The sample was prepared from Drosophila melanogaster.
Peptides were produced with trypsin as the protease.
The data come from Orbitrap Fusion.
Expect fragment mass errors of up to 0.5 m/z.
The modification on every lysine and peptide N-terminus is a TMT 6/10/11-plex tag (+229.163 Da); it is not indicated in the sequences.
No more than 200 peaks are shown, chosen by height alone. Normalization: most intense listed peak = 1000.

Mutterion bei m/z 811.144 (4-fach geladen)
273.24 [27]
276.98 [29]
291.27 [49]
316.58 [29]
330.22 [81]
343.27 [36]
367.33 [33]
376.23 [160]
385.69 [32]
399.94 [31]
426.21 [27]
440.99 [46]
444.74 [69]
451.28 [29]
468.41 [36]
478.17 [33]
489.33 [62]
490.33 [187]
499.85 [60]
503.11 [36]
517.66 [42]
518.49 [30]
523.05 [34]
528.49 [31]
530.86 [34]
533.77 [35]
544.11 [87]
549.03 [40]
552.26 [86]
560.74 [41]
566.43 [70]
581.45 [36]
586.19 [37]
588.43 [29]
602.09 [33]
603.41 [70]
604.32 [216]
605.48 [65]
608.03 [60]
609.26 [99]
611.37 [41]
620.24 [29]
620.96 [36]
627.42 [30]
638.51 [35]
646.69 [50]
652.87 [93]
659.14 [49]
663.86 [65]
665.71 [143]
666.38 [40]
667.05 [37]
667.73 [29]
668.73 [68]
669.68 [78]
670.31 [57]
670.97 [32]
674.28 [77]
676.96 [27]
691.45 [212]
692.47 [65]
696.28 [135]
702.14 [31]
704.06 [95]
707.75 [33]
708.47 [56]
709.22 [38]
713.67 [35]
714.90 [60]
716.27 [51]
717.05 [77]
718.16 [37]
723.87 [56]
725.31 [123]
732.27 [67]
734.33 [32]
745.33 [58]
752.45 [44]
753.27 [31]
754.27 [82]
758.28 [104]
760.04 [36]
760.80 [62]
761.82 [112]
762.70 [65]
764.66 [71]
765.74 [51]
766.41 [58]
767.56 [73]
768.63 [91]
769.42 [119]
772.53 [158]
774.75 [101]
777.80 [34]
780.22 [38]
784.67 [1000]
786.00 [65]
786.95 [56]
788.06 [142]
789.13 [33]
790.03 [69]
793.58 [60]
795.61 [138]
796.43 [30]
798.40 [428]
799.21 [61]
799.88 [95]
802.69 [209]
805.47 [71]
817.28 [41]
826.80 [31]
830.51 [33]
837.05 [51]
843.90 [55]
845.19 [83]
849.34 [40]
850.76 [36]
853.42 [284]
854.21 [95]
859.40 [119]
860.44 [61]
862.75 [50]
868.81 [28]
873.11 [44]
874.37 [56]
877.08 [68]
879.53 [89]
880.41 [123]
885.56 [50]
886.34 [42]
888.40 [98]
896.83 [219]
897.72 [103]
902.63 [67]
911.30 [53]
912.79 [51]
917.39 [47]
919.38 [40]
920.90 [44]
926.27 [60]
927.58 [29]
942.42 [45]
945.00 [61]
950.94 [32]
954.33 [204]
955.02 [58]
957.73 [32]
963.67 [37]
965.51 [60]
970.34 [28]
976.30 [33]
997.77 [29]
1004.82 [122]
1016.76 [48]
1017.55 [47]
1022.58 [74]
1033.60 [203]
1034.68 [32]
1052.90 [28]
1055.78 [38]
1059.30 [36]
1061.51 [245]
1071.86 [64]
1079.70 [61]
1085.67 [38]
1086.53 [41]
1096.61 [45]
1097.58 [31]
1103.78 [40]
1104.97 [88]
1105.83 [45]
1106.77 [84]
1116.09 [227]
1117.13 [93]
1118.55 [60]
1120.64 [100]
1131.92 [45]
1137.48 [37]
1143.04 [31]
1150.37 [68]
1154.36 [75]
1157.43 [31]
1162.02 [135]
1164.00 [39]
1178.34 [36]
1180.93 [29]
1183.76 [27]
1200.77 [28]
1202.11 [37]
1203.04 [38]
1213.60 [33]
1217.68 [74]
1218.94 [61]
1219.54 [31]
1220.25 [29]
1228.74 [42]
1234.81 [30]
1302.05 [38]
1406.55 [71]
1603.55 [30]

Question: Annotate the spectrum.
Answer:
y1 +K: 376.23
y2 +N: 490.33
y3 +N: 604.32
y4 +S: 691.45
y5 +N: 805.47
y7 +NN: 1033.60
y8 +S: 1120.64
y11^2 +NTN: 725.31
b13^2: 853.42
b14^2 +S: 896.83
b16^2 +NT: 1004.82
b17^2 +N: 1061.51
b19^2 +SN: 1162.02
y13-H2O^2: 795.61
y3 isotope: 605.48
y4 isotope: 692.47
y7 isotope: 1034.68

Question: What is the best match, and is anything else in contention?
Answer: {"EKGDGADGEESTASNTNSNNNSNNK": "almost certain"}

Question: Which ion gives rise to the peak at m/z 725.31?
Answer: mz=725.31; ion=y11^2; description=the last 11 residues (NTNSNNNSNNK), charge 2+

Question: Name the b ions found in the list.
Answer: b13, b14, b16, b17 and b19.

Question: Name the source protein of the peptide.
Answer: Histone deacetylase HDAC1 (HDAC1, Q94517), residues 466 to 490.